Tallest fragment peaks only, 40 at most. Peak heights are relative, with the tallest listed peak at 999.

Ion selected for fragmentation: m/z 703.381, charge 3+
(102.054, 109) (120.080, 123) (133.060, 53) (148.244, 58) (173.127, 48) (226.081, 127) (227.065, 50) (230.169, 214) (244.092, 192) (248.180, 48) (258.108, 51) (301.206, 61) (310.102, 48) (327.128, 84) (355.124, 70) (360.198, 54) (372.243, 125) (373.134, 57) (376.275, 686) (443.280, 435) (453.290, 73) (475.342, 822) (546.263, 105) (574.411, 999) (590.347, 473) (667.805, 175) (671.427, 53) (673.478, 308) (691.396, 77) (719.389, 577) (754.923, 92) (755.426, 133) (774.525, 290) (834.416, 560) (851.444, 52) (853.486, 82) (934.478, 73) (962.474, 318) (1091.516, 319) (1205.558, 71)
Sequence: [TMT6plex]-AAAFEDQENETVVVK[TMT6plex] - very strong, 99%
Protein match: Talin 1 (TLN1, A0ABI7X3Y4); Species: Felis catus; Observed mass: 2107.121 Da; Residues whose order the peaks leave open: none
What each peak is:
574.411 y3
475.342 y2
376.275 y1
719.389 b5
834.416 b6
590.347 b4
443.280 b3
1091.516 b8
962.474 b7
673.478 y4
774.525 y5
230.169 cleaved tag
244.092 DQ internal
372.243 b2
120.080 imm. F
102.054 imm. E
691.396 a5
934.478 a7
1205.558 b9
355.124 EDQ-H2O internal
301.206 b1
373.134 EDQ internal
258.108 QE internal

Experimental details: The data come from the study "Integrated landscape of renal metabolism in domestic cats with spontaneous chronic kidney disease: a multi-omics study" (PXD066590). Sample from Felis catus. Conditions of this sample: material: kidney cortex. The peptides come from proteins digested with trypsin. The mass spectrometer was Orbitrap Fusion Lumos.